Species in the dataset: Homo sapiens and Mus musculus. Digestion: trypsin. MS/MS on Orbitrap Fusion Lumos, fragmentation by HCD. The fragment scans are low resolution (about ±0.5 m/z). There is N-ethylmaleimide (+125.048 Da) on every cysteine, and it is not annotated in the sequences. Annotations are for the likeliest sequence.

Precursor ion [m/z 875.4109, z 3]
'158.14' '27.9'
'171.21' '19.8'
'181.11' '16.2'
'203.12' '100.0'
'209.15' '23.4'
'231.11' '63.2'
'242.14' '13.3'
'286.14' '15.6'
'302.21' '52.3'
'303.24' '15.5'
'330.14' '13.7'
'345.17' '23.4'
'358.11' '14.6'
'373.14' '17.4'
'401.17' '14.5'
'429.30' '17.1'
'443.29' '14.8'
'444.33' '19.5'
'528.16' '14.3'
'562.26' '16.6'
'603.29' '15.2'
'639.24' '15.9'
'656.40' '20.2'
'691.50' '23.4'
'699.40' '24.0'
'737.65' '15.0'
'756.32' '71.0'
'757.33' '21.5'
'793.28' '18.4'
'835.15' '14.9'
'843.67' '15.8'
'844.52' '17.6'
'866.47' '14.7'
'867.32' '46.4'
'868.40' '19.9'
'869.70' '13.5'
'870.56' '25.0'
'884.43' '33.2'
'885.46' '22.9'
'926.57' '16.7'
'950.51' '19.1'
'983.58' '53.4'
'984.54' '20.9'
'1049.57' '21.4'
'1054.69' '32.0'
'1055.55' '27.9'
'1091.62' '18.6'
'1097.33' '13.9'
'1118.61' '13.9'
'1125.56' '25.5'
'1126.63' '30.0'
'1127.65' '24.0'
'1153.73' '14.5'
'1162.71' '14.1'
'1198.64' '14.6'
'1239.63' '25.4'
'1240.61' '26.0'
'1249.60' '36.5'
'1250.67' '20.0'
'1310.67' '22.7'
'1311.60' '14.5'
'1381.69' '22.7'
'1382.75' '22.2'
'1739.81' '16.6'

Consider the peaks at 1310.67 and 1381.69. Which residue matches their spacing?
The two peaks differ by 71.02; this matches alanine (A), residue mass 71.04.

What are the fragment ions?
203.12 (a2); 231.11 (b2); 302.21 (b3); 330.14 (b7++); 345.17 (a4); 373.14 (b4); 444.33 (b5); 562.26 (y5); 691.50 (y14++); 699.40 (y6); 756.32 (y7); 757.33 (y7 isotope); 866.47 (y8-H2O); 867.32 (y8-NH3); 868.40 (y8-NH3 isotope); 884.43 (y8); 885.46 (y8 isotope); 926.57 (y17++); 983.58 (y9 or y18++); 1054.69 (y10); 1125.56 (y11); 1126.63 (y21++); 1239.63 (y12 or b24++); 1310.67 (y13); 1311.60 (y13 isotope); 1381.69 (y14); 1382.75 (y14 isotope)

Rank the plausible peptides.
MVAAATNNLCEAANAAVQGHASQEK
Estimated probability: 99%
Other contenders: -

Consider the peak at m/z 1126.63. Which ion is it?
The ion at m/z 1126.63 is y21++, corresponding to the last 21 residues (ATNNLCEAANAAVQGHASQEK), charge 2+.

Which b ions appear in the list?
b2, b3, b4, b5 and b7.

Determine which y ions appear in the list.
y5, y6, y7, y8, y10, y11, y13, y14, y17 and y21.